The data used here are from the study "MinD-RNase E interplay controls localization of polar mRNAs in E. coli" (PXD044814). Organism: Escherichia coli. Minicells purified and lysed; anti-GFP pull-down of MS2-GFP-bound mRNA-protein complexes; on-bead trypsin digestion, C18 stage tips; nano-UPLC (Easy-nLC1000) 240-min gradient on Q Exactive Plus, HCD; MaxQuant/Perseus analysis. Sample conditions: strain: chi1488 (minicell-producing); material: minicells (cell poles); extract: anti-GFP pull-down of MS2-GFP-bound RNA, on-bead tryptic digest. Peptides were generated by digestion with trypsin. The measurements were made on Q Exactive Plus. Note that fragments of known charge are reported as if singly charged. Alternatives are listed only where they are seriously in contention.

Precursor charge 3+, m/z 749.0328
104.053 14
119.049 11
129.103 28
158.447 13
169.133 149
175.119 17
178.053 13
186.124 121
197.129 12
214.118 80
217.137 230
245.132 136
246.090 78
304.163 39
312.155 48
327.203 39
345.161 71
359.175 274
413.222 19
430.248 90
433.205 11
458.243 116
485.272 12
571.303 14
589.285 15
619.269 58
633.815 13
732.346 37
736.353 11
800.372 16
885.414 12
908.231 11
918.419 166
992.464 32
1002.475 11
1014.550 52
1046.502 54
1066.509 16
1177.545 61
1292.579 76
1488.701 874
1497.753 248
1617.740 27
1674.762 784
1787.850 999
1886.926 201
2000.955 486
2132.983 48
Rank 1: IMNVLGEPVDMKGEIGEEER, 0.99
Molecular formula: C94H157N25O34S2; Monoisotopic mass: 2244.0766 Da; Matched intensity: 92%; Cleavages seen: 16 of 19; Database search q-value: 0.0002; Source protein: ATP synthase subunit beta (atpD, P0ABB6); Protein positions: 88-107; Precursor neutral mass: 2244.077 Da; Residues whose order the peaks leave open: P8-V9, G13-E14, G16-E17
Fragment ions: y1 = 175.119, y2 = 304.163, y3 = 433.205, y5 = 619.269, y6 = 732.346, y8 = 918.419, y9 = 1046.502, y10 = 1177.545, y10^2 = 589.285, y11 = 1292.579, y13 = 1488.701, y14 = 1617.740, y15 = 1674.762, y16 = 1787.850, y17 = 1886.926, y18 = 2000.955, y19^2 = 1066.509, b2 = 245.132, b3 = 359.175, b4 = 458.243, y14-18^2 = 800.372, y16-18^2 = 885.414, y18-17^2 = 992.464, a2 = 217.137, a4 = 430.248, int(PV-28) = 169.133, int(KG) = 186.124, int(PV) = 197.129, int(NV) = 214.118, int(MN) = 246.090, int(PVD) = 312.155, int(NVL) = 327.203, int(MNV) = 345.161, M immonium = 104.053